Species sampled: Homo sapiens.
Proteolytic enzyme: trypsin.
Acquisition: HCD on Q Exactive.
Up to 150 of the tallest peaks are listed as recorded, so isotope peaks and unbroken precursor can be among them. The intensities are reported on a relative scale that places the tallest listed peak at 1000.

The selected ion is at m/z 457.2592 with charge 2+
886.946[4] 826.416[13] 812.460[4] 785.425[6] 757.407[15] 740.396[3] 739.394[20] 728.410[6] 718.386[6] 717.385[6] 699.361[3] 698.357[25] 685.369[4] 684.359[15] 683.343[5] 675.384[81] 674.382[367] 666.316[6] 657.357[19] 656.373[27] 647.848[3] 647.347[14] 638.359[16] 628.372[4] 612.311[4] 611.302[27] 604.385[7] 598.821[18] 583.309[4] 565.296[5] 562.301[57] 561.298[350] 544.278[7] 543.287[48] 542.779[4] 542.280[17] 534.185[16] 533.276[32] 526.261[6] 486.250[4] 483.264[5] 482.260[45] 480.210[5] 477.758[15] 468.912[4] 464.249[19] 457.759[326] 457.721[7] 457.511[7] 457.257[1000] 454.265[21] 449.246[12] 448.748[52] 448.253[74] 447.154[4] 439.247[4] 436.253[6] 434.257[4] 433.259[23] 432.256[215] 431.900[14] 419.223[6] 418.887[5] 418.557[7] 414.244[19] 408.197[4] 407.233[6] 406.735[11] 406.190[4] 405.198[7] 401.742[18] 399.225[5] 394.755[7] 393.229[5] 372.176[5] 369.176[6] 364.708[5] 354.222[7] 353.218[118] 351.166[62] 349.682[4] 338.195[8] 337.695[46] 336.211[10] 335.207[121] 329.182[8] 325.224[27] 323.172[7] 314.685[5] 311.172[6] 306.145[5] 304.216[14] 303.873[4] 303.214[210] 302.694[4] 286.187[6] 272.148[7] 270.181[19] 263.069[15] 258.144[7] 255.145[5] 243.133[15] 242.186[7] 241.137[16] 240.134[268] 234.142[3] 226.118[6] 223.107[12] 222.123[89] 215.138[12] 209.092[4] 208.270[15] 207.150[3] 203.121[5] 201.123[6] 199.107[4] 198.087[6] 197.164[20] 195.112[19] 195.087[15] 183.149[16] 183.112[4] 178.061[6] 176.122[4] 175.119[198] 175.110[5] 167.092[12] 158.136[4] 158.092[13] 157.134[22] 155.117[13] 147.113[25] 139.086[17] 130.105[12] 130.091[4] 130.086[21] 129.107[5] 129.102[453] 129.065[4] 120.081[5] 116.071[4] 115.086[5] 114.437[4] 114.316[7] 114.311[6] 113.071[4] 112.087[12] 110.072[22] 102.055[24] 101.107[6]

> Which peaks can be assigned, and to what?
101.107 is Imm-K, 102.055 is Imm-E, 112.087 is Imm-R-NH3, 158.092 is y1-NH3, 175.119 is y1, 176.122 is y1 M+1, 215.138 is internal-LE-CO, 222.123 is b2-H2O, 223.107 is b2-NH3, 240.134 is b2, 241.137 is b2 M+1, 242.186 is internal-KL, 243.133 is internal-LE, 258.144 is internal-EK, 272.148 is y4-H2O^2+, 286.187 is y2-NH3, 303.214 is y2, 304.216 is y2 M+1, 325.224 is a3, 329.182 is y5-NH3^2+, 335.207 is b3-H2O, 336.211 is b3-H2O M+1, 337.695 is y5^2+, 338.195 is y5^2+ M+1, 353.218 is b3, 354.222 is b3 M+1, 372.176 is internal-LEE, 393.229 is y6-NH3^2+, 401.742 is y6^2+, 414.244 is y3-H2O, 432.256 is y3, 433.259 is y3 M+1, 448.253 is prec-H2O^2+, 448.748 is prec-NH3^2+, 449.246 is prec-NH3^2+ M+1, 454.265 is a4, 457.257 is prec^2+, 457.759 is prec^2+ M+1, 464.249 is b4-H2O, 482.260 is b4, 483.264 is b4 M+1, 543.287 is y4-H2O, 561.298 is y4, 562.301 is y4 M+1, 583.309 is a5, 611.302 is b5, 612.311 is b5 M+1, 656.373 is y5-H2O, 657.357 is y5-NH3, 674.382 is y5, 675.384 is y5 M+1, 739.394 is b6, 740.396 is b6 M+1

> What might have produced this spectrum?
[Gln->pyro-Glu]-QKLEEKR
Certainty: near certain, 99%
Lower-ranked matches: none in contention

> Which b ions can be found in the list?
b2, b3, b4, b5 and b6.

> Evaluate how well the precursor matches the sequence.
Computed m/z 457.2587, giving +1.1 ppm error.